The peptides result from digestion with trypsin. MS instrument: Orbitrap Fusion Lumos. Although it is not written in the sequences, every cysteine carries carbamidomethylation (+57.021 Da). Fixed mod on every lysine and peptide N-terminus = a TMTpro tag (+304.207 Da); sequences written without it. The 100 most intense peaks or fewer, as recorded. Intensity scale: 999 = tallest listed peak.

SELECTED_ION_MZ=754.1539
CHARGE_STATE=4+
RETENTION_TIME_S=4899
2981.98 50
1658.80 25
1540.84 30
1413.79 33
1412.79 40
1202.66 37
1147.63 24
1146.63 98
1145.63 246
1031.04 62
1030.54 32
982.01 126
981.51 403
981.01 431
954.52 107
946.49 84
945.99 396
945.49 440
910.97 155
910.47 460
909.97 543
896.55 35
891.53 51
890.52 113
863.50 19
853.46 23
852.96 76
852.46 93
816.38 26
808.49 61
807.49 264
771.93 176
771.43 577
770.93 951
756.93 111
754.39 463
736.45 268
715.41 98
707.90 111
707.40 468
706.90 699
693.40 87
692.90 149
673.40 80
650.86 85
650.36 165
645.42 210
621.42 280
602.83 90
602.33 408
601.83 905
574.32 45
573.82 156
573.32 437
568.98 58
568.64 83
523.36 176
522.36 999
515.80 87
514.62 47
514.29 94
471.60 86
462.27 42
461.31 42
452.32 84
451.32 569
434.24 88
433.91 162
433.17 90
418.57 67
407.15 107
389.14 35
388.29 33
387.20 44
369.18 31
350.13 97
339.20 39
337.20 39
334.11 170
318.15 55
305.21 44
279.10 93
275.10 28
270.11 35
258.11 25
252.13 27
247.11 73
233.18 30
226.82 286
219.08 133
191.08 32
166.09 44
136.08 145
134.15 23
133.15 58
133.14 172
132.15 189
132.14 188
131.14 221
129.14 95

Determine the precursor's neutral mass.
Subtract 1.00728 from the m/z and multiply the result by 4: 3012.586 Da.

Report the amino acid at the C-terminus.
Lysine (K)

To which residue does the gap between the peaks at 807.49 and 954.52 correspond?
Delta = 147.03; match: methionine (M) with oxidation (residue mass 147.04).

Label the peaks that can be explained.
451.32 (y1 +K), 522.36 (y2 +A), 621.42 (y3 +V), 736.45 (y4 +D), 807.49 (y5 +A), 954.52 (y6 +M[+15.9949]), 461.31 (b1 +R), 673.40 (b3 +PD), 337.20 (b3^2+), 515.80 (b6^2+ +LMI), 1145.63 (b7 +D), 573.32 (b7^2+), 1202.66 (b8 +G), 601.83 (b8^2+), 650.36 (b9^2+ +P), 1412.79 (b10 +L), 706.90 (b10^2+), 1540.84 (b11 +Q), 770.93 (b11^2+), 852.46 (b12^2+ +Y), 909.97 (b13^2+ +D), 945.49 (b14^2+ +A), 981.01 (b15^2+ +A), 1030.54 (b16^2+ +V), 890.52 (y6-CH4SO), 191.08 (int(M[+15.9949]A-CO)), 219.08 (int(M[+15.9949]A)), 247.11 (int(VM[+15.9949])), 258.11 (int(DAA)), 270.11 (int(DGP)), 279.10 (int(YD)), 318.15 (int(AVM[+15.9949])), 334.11 (int(M[+15.9949]AD)), 339.20 (int(PLQ)), 350.13 (int(YDA)), 407.15 (int(QYD)), 433.17 (int(VM[+15.9949]AD)), 136.08 (imm Y), 305.21 (whole tag), 129.14 (reporter), 131.14 (reporter), 132.14 (reporter), 132.15 (reporter), 133.14 (reporter), 133.15 (reporter), 134.15 (reporter), 452.32 (y1 iso1), 523.36 (y2 iso1), 573.82 (b7^2+ iso1), 574.32 (b7^2+ iso2), 602.33 (b8^2+ iso1), 602.83 (b8^2+ iso2), 650.86 (b9^2+ iso1), 707.40 (b10^2+ iso1), 707.90 (b10^2+ iso2), 771.43 (b11^2+ iso1), 771.93 (b11^2+ iso2), 808.49 (y5 iso1), 852.96 (b12^2+ iso1), 853.46 (b12^2+ iso2), 891.53 (y6-CH4SO iso1), 910.47 (b13^2+ iso1), 910.97 (b13^2+ iso2), 945.99 (b14^2+ iso1), 946.49 (b14^2+ iso2), 981.51 (b15^2+ iso1), 982.01 (b15^2+ iso2), 1031.04 (b16^2+ iso1), 1146.63 (b7 iso1), 1147.63 (b7 iso2), 1413.79 (b10 iso1)

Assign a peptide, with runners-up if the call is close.
RPDLMIDGPLQYDAAVM[+15.9949]ADVAK (prob. 0.99)

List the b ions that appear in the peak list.
b1, b3, b6, b7, b8, b9, b10, b11, b12, b13, b14, b15 and b16.